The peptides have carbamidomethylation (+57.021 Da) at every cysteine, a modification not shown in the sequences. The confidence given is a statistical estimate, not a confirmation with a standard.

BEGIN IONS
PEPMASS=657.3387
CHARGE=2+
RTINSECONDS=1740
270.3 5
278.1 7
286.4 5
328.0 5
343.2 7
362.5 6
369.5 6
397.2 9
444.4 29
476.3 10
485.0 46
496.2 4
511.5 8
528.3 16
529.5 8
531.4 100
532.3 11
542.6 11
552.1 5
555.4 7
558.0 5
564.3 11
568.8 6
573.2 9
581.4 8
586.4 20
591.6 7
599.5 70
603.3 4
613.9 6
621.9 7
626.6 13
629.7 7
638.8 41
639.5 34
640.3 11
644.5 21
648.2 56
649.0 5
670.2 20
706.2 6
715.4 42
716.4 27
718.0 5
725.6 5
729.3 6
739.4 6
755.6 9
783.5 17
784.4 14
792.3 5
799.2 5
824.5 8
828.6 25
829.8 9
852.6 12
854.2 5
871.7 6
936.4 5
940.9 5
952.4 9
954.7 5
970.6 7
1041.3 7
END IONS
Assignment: APTSEIALSPDGR [confident]
Chemical formula: C55H92N16O21
Theoretical neutral mass: 1312.6623 Da
Intensity explained: 44%
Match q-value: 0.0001
Observed mass: 1312.663 Da
Peak labels:
ion	m/z
b3	270.3
y4	444.4
y5	531.4
y5 isotope	532.3
b6-H2O	581.4
b6	599.5
y6	644.5
parent-H2O²⁺	648.2
y7	715.4
b8	783.5
y8	828.6
y8 isotope	829.8
b9-H2O	852.6

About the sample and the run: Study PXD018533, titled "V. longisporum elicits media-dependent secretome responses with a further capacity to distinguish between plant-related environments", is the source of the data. The sample originates from Verticillium longisporum. The sample: strain: Vl43; material: culture supernatant (exoproteome); medium: simulated xylem medium; time: 4 days in test medium after 4 days pre-culture. Proteins were cut into peptides with trypsin. These are CID spectra acquired on LTQ Orbitrap Velos. Fragments were measured at unit resolution, so match them within 0.5 m/z.